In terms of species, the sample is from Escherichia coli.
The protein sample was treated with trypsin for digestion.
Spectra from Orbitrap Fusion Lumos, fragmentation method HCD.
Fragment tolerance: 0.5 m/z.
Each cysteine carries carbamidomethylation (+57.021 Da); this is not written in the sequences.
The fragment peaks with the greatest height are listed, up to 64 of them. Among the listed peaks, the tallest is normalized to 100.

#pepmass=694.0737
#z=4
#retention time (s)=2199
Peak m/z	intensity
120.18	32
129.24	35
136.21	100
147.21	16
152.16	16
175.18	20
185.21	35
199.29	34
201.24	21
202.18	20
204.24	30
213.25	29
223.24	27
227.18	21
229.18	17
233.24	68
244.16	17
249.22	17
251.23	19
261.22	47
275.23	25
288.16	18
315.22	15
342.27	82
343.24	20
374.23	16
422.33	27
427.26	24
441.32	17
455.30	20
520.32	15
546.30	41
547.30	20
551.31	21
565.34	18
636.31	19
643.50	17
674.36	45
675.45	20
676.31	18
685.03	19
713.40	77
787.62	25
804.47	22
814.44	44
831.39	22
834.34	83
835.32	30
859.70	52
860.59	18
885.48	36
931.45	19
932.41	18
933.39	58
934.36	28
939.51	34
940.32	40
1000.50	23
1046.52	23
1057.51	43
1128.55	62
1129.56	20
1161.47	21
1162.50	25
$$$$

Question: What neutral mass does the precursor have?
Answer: Applying (m/z − 1.00728) × 4 yields 2772.266 Da.

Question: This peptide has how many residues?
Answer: A total of 26 residues.

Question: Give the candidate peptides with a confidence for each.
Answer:
#1 YSSNIALM(ox)CGSGCAGAHKELVEFAGK - 99%

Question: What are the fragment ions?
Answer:
- 147.21: y1 +K
- 204.24: y2 +G
- 275.23: y3 +A
- 422.33: y4 +F
- 551.31: y5 +E
- 643.50: y12(2+)
- 787.62: y15(2+) +GCA
- 831.39: y16(2+) +S
- 859.70: y17(2+) +G
- 939.51: y18(2+) +C
- 713.40: y20(3+) +LM(ox)
- 1161.47: y22(2+) +IA
- 251.23: b2 +YS
- 565.34: b5 +SNI
- 636.31: b6 +A
- 223.24: a2
- 120.18: imm F
- 136.21: imm Y

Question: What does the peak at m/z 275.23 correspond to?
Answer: m/z 275.23, ion y3, the last 3 residues (AGK), charge 1+.

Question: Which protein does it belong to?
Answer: Pyruvate dehydrogenase [ubiquinone] (poxB, P07003), residues 200 to 225.

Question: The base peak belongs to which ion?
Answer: The ion imm Y gives the peak at m/z 136.21; it corresponds to the immonium ion of tyrosine.

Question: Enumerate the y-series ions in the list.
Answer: y1, y2, y3, y4, y5, y12, y15, y16, y17, y18, y20 and y22.